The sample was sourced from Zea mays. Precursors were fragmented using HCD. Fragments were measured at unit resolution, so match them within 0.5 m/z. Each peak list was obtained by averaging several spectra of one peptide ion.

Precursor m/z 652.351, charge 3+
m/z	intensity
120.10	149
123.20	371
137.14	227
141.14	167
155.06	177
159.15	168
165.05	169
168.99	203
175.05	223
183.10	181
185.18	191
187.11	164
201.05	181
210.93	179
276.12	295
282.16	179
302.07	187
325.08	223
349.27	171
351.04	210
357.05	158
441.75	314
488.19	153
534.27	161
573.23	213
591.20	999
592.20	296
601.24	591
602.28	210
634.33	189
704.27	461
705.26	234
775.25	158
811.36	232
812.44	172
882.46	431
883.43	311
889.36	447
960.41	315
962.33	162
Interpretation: PGFWLPIAIANAIGEETR (99%)
Mods: none | Cleavages seen: 14 of 17
What each peak is: {"120.10": "immonium F", "155.06": "b(2)+", "159.15": "immonium W", "175.05": "y(1)+", "276.12": "y(2)+", "302.07": "b(3)+", "441.75": "b(8)++", "488.19": "b(4)+", "534.27": "y(4)+", "591.20": "y(5)+", "592.20": "y(5)+ iso1", "601.24": "b(5)+", "602.28": "b(5)+ iso1", "704.27": "y(6)+", "705.26": "y(6)+ iso1", "775.25": "y(7)+", "811.36": "b(7)+", "882.46": "b(8)+", "883.43": "b(8)+ iso1", "889.36": "y(8)+", "960.41": "y(9)+"}